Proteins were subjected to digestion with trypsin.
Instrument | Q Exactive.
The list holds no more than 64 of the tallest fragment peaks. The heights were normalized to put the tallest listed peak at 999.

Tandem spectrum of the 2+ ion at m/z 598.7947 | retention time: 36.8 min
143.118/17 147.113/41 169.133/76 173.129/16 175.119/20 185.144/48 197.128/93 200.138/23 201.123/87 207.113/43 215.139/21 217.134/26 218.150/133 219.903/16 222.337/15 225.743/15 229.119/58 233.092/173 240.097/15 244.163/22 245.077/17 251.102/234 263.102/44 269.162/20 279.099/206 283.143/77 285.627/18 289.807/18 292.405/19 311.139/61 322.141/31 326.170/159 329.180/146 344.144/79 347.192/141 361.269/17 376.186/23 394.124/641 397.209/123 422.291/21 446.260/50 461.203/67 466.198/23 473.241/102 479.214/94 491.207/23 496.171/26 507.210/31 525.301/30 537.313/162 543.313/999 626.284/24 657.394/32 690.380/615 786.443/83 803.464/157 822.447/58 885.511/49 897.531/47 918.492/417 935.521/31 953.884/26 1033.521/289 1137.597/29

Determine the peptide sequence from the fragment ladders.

Charge 2+ and m/z 598.7947 put the neutral mass of the precursor at 1195.575 Da.

We read the y series from the C-terminus, starting from water plus a proton (19.018):
y1 147.113: +128.095 = K
y2 218.150: +71.037 = A
y3 347.192: +129.042 = E
y4 446.260: +99.068 = V
y5 543.313: +97.053 = P
y6 690.380: +147.067 = F
y7 803.464: +113.084 = L/I
y8 918.492: +115.028 = D
y9 1033.521: +115.029 = D
Delta mass, final y ion to intact peptide (MH+): 163.06 = Y

b series read N-terminus first; origin at a proton (1.007):
b2 279.099: +278.092 = possibly D + Y, or F + M, or M + M(+15.99) (order not shown)
b3 394.124: +115.025 = D
b4 507.210: +113.086 = L/I

The peptide in the match is YDDLFPVEAK, at 1195.576 Da by calculation. The steps do not tell L from I, so the letters chosen there are not shown by the ladders.

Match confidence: 99%
Fragment matches: {"y1": 147.11, "int(PV-CO)": 169.13, "int(PV)": 197.13, "y2-H2O": 200.14, "y2-NH3": 201.12, "y2": 218.15, "int(DL)": 229.12, "a2": 251.10, "b2": 279.10, "int(PVE)": 326.17, "y3-H2O": 329.18, "int(DDL)": 344.14, "y3": 347.19, "int(DLF)": 376.19, "b3": 394.12, "int(PVEA)": 397.21, "y4": 446.26, "int(DLFP)": 473.24, "a4": 479.21, "b4": 507.21, "y5-H2O": 525.30, "y5": 543.31, "y6": 690.38, "y7-NH3": 786.44, "y7": 803.46, "y8": 918.49, "y9": 1033.52}